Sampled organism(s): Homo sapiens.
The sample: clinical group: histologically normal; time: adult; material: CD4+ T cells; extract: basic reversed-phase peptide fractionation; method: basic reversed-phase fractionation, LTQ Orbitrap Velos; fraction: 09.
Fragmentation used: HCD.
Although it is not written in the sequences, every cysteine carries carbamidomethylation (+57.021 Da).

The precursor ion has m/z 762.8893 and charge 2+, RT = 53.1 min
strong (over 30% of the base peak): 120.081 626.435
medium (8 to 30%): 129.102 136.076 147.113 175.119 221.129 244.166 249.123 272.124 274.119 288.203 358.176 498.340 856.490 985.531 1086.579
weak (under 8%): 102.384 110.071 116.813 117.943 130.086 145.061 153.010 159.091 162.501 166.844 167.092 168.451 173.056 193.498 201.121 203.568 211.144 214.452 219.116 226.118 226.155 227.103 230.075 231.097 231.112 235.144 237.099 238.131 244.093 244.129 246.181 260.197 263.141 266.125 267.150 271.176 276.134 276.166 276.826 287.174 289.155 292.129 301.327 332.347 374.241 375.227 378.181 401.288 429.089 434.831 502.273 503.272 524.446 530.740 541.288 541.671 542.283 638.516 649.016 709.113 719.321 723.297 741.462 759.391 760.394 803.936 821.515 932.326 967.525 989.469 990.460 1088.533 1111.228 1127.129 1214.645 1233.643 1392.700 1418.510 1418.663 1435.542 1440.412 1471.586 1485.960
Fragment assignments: y1 +R at 175.119, y2 +L at 288.203, y3 +L at 401.288, y4 +P at 498.340, y5 +K at 626.435, y6 +D at 741.462, y7 +D at 856.490, y8 +E at 985.531, y9 +T at 1086.579, y10 +F at 1233.643, b1 +[+43.0058]-T at 145.061, b2 +F at 292.129, y2-NH3 at 271.176, y8-H2O at 967.525, b2-H2O at 274.119, int. PL at 211.144, int. FT-CO at 221.129, int. KP at 226.155, int. TE at 231.097, int. FT-H2O at 231.112, int. DK at 244.129, int. FT at 249.123, immonium F at 120.081
Proposed peptides:
1. [+43.0058]-TFFTEDDKPLLR	99%
Modifications: carbamylation on the N-terminus
Chemical formula: C69H105N17O22
Mass error: +1.3 ppm
Bond coverage: 11 of 11
Protein match: Probable ATP-dependent RNA helicase DDX52 (DDX52, Q9Y2R4)
Species: Homo sapiens
Precursor neutral mass: 1523.764 Da
Residues whose order the peaks leave open: none